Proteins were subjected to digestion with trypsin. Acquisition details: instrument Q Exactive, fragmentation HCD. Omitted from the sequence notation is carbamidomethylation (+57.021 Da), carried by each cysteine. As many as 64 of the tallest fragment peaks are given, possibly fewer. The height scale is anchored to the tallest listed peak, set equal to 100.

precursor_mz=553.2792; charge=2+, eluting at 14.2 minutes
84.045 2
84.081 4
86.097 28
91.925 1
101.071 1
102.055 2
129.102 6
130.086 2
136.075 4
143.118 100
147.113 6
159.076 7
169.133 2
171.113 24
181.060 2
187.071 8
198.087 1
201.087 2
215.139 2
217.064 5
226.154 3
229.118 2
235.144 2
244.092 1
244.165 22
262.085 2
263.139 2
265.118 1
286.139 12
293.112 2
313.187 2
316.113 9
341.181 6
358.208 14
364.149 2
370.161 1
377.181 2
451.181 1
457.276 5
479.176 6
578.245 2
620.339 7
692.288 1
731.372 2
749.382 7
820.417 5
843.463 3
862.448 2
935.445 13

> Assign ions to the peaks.
y1 +K at 147.113, y2 +P at 244.165, y3 +N at 358.208, y4 +V at 457.276, y5 +Y at 620.339, y6 +E at 749.382, y7 +A at 820.417, y8 +D at 935.445, b2 +GI at 171.113, b3 +D at 286.139, y1-H2O at 129.102, y1-NH3 at 130.086, y2-H2O at 226.154, y3-NH3 at 341.181, y6-H2O at 731.372, a2 at 143.118, DA-CO internal at 159.076, DA internal at 187.071, AE internal at 201.087, ID internal at 229.118, YV-CO internal at 235.144, YV internal at 263.139, EY-CO internal at 265.118, EY internal at 293.112, DAE internal at 316.113, AEY internal at 364.149, YVN internal at 377.181, DAEY internal at 479.176, imm. E-H2O at 84.045, imm. K-NH3 at 84.081, imm. L/I at 86.097, imm. E at 102.055, imm. Y at 136.075

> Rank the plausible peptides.
1. GIDAEYVNPK (0.99)

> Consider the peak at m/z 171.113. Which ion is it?
m/z 171.113: b2, the first 2 residues (GI), charge 1+.

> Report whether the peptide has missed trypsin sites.
None present.